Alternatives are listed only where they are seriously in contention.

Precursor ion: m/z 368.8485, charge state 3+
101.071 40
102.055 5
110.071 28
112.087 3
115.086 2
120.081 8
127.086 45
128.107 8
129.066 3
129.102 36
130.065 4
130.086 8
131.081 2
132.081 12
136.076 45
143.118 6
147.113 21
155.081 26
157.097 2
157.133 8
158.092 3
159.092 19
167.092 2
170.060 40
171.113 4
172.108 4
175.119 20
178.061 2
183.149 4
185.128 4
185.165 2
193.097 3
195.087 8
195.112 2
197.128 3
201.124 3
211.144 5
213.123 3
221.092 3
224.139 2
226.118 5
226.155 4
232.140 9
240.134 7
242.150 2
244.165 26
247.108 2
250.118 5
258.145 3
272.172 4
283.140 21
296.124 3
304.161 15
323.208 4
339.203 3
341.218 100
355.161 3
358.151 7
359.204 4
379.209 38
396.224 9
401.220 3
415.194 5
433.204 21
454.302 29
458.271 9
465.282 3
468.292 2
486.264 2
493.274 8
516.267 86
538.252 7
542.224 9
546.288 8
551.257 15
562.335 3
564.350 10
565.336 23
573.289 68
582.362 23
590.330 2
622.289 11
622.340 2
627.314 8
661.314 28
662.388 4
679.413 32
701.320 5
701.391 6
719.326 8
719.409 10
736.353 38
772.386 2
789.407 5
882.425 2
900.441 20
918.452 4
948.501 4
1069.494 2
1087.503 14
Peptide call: WEKDIEER
Match confidence: probable
Next best: none in contention
Monoisotopic mass: 1103.5247 Da
Share of listed intensity explained: 13%
Residues the ladder does not order: none
Labelled peaks:
661.314  y5
433.204  y3
175.119  y1
900.441  y7-H2O
159.092  imm(W)
304.161  y2
542.224  b4-NH3
546.288  y4
102.055  imm(E)
789.407  y6
415.194  y3-H2O
918.452  y7
158.092  y1-NH3
112.087  imm(R-NH3)
772.386  y6-NH3

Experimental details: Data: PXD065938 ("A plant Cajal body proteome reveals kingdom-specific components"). The material is from Nicotiana benthamiana. Experimental condition: material: leaf nuclear fractions and isolated Cajal bodies; extract: fluorescence-activated sorted nuclei and particles, crosslink reversed; method: label-free, Orbitrap Exploris 480, top20 HCD; pooled peak list. Protease used: trypsin. Processing: isotope clusters collapsed and converted to charge 1; other peaks left as measured.